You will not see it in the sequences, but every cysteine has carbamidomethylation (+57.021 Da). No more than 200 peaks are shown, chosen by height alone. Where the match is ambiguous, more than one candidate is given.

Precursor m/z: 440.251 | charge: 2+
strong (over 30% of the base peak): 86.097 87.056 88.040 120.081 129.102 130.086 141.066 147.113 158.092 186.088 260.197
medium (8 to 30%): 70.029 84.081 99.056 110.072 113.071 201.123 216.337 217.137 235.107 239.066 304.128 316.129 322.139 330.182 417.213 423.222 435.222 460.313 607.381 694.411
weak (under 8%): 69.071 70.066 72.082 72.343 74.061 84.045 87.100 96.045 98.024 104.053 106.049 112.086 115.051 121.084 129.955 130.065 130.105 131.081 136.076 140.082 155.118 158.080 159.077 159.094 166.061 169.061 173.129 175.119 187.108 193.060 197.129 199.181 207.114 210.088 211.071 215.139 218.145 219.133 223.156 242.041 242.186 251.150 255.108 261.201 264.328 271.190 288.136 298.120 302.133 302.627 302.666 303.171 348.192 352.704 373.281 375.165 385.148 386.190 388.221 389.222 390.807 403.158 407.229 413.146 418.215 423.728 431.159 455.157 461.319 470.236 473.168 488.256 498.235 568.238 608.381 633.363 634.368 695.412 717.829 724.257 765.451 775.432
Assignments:
147.11 y1 +K
260.20 y2 +I
373.28 y3 +I
460.31 y4 +S
607.38 y5 +F
694.41 y6 +S
765.45 y7 +A
186.09 b2 +NA
129.10 y1-H2O
130.09 y1-NH3
242.19 y2-H2O
169.06 b2-NH3
255.11 b3-H2O
403.16 b4-NH3
87.06 a1
158.09 a2
131.08 internal AS-CO
141.07 internal AS-H2O
159.08 internal AS
173.13 internal SI-CO
201.12 internal SI
207.11 internal SF-CO
235.11 internal SF
304.13 internal SFS-H2O
322.14 internal SFS
330.18 internal FSI-H2O
348.19 internal FSI
435.22 internal SFSI
84.08 imm(K-NH3)
86.10 imm(L/I)
120.08 imm(F)
87.10 imm(L/I) iso1
121.08 imm(F) iso1
159.09 a2 iso1
261.20 y2 iso1
461.32 y4 iso1
608.38 y5 iso1
695.41 y6 iso1
Possible sequences:
* NASFSIIK (99%)
Chemical formula: C40H66N10O12; Theoretical neutral mass: 878.4862 Da; Share of listed intensity explained: 64%; Bonds covered: 7 of 7; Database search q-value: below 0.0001; Source protein: Heat shock protein 70 (EmuJ_001065400, A0A068YL31); Location: 116-123; Protein's organism: Echinococcus multilocularis; Precursor neutral mass: 878.487 Da

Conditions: This one is from Echinococcus multilocularis. Sample conditions: material: metacestode vesicle tissue; method: nanoLC C18, Q Exactive, data-dependent label-free. Digestion enzyme: trypsin. Fragmentation mode: HCD.